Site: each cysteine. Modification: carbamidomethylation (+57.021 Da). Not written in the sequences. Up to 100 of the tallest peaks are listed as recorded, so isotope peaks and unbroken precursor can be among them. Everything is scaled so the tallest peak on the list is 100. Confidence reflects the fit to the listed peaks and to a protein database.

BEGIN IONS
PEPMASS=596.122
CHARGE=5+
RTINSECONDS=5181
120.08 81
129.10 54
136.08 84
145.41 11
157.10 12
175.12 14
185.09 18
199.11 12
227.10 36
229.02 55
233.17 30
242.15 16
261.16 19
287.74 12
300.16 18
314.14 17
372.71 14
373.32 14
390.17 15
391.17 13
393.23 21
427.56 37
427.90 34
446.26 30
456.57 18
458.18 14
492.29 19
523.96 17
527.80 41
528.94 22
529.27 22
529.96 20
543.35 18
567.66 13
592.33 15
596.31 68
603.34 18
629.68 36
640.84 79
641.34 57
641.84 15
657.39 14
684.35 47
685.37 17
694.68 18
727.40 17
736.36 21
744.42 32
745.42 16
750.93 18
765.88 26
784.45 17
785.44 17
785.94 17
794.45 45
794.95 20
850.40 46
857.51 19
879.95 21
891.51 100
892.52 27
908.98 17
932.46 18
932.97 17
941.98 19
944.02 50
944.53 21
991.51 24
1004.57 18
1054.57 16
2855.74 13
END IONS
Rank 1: KSTLINSLFLTDLYSPEYPGPSHRIK
Probability: 0.90
Alternative assignments: none in contention
Chemical formula: C137H214N34O40
Calculated mass: 2975.5757 Da
Bond coverage: 12 of 25
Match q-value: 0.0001
From protein: Septin-7 (SEPTIN7, Q16181)
Organism: Homo sapiens
Measured neutral mass: 2975.574 Da
Stretches of unproven order: K1-I5, L10-T11, D12-L13, P16-E17, G20-K26
Marked peaks: 120.08 [Imm-F], 129.10 [y1-18], 136.08 [Imm-Y], 157.10 [internal SP-28], 185.09 [internal SP], 199.11 [b2-17], 227.10 [internal PE], 233.17 [internal LF-28], 261.16 [internal LF], 300.16 [b3-17], 314.14 [internal SPE], 372.71 [b7^2], 390.17 [internal PEY], 427.56 [y11^3], 427.90 [y11^3 M+1], 446.26 [y8^2], 456.57 [y12^3], 527.80 [y9^2], 543.35 [b5], 640.84 [y11^2], 641.34 [y11^2 M+1], 641.84 [y11^2 M+2], 657.39 [b6], 684.35 [y12^2], 727.40 [b7-17], 744.42 [b7], 745.42 [b7 M+1], 765.88 [y13^2], 794.45 [y7], 857.51 [b8], 879.95 [y15^2], 891.51 [y8], 892.52 [y8 M+1], 1004.57 [b9], 1054.57 [y9]

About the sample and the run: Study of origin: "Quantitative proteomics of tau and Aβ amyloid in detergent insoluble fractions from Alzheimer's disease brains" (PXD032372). The sample is from Homo sapiens. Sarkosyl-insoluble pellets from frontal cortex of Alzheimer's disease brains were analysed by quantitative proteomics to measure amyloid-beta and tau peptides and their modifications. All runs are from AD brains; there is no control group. Conditions of this sample: material: frontal cortex; clinical group: Alzheimer's disease. The enzyme used for digestion was Lys-N. Run on Orbitrap Eclipse, fragmented with HCD.